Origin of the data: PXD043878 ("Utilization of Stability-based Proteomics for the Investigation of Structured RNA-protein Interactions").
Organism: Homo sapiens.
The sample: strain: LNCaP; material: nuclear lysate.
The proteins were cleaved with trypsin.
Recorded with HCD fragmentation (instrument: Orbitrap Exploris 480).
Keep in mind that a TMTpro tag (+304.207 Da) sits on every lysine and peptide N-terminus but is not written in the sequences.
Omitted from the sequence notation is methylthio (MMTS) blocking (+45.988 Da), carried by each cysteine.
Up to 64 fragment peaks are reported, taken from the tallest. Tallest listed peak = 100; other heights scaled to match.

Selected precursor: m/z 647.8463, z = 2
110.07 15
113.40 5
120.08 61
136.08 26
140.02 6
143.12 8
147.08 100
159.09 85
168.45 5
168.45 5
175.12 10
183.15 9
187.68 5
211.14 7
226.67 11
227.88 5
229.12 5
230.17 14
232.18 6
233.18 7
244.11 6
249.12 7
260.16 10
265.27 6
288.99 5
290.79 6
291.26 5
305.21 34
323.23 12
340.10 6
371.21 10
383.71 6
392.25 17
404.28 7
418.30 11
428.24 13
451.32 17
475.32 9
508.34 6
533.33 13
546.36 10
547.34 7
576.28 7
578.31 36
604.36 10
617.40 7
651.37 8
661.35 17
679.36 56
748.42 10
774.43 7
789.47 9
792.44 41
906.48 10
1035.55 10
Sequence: SADTLWGIQ
Chance of being right: 0.99
Formula: C52[13C]7H92N12[15N]2O18
Error: -8.4 ppm
Backbone bonds with an ion: 6 of 8
Taxon: Homo sapiens
Measured neutral mass: 1293.678 Da
Cleavage: one end was not made by the enzyme
Peaks accounted for:
147.08,y1
260.16,y2
392.25,b1
578.31,b3
679.36,b4
792.44,b5
1035.55,b7
661.35,b4-H2O
774.43,b5-H2O
651.37,a4
244.11,internal-WG
159.09,imm(W)
305.21,intact tag